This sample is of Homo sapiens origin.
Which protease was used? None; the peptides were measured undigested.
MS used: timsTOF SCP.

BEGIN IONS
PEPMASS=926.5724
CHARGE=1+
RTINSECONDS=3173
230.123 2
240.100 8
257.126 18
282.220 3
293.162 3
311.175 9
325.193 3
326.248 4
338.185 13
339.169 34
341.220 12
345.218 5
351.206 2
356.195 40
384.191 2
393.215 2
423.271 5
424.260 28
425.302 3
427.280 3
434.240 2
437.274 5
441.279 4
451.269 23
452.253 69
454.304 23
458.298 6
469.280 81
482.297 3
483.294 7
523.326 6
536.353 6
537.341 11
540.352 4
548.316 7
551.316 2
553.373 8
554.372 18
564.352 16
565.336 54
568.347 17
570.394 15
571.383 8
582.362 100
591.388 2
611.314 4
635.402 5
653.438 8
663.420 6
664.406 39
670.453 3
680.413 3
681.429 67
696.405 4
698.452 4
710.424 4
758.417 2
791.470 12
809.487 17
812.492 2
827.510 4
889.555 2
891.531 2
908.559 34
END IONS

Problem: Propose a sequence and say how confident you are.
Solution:
1. QQVILVQV (99%)

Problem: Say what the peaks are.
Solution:
257.126,b2
326.248,int VIL
341.220,int QVI
345.218,y3
356.195,b3
441.279,y4-NH3
451.269,b4-H2O
452.253,b4-NH3
454.304,int QVIL
458.298,y4
469.280,b4
554.372,a5
564.352,b5-H2O
565.336,b5-NH3
571.383,y5
582.362,b5
653.438,a6
663.420,b6-H2O
664.406,b6-NH3
670.453,y6
681.429,b6
791.470,b7-H2O
809.487,b7
908.559,prec-H2O

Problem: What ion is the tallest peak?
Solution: For m/z 582.362, the assignment is b5: the first 5 residues (QQVIL), charge 1+.

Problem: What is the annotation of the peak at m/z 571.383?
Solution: Assignment for m/z 571.383: y5, i.e. the last 5 residues (ILVQV), charge 1+.

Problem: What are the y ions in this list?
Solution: y3, y4, y5 and y6.